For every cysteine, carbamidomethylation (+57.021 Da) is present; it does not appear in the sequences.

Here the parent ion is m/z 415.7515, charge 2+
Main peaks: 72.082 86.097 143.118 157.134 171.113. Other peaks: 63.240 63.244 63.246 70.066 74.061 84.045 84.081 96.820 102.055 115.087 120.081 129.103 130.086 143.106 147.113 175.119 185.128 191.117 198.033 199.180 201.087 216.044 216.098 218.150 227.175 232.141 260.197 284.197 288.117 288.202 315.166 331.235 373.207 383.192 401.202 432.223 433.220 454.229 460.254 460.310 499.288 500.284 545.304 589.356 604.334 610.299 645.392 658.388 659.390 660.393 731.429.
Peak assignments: 147.113 = y1 | 260.197 = y2 | 460.310 = y4 | 589.356 = y5 | 660.393 = y6 | 731.429 = y7 | 171.113 = b2 | 129.103 = y1-H2O | 130.086 = y1-NH3 | 143.118 = a2 | 199.180 = int(IL-CO) | 201.087 = int(AE) | 227.175 = int(IL) | 288.117 = int(AES) | 401.202 = int(AESI) | 72.082 = imm. V | 84.045 = imm. E-H2O | 84.081 = imm. K-NH3 | 86.097 = imm. L/I | 102.055 = imm. E
Ranking:
#1 VAAESILK - secure, 99%
Mods: none | Calculated mass: 829.4909 Da | Matched intensity: 64% | Bonds covered: 6 of 7 | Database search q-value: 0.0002 | Order not fixed by the main ion series: S5-I6

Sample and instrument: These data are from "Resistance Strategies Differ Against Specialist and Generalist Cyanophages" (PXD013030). The digest was prepared with trypsin. Measured on Q Exactive (HCD).